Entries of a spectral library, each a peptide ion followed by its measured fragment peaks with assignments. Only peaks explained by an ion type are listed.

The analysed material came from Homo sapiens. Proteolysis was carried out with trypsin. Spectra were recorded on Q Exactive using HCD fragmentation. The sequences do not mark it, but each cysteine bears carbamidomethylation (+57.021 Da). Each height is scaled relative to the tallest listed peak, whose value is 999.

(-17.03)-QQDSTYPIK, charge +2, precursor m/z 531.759
129.102	643	y1-H2O
130.086	287	y1-NH3
136.075	493	imm. Y
147.113	694	y1
212.102	338	a2
240.098	676	b2
260.198	134	y2
338.097	111	b3-NH3
355.124	404	b3
357.249	999	y3
449.204	140	STYP internal
520.312	202	y4
621.361	152	y5
708.395	105	y6
823.413	242	y7
How sure: confident

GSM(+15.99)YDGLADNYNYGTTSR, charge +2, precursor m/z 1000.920
175.119	408	y1
274.086	343	b3-H2O
292.097	751	b3
363.199	369	y3
521.268	621	y5
684.335	408	y6
798.372	492	y7
961.430	346	y8
1075.472	466	y9
1190.499	525	y10
1261.546	999	y11
1374.640	244	y12
1431.663	251	y13
1432.655	317	y13 M+1
1546.669	666	y14
1709.728	227	y15
How sure: confident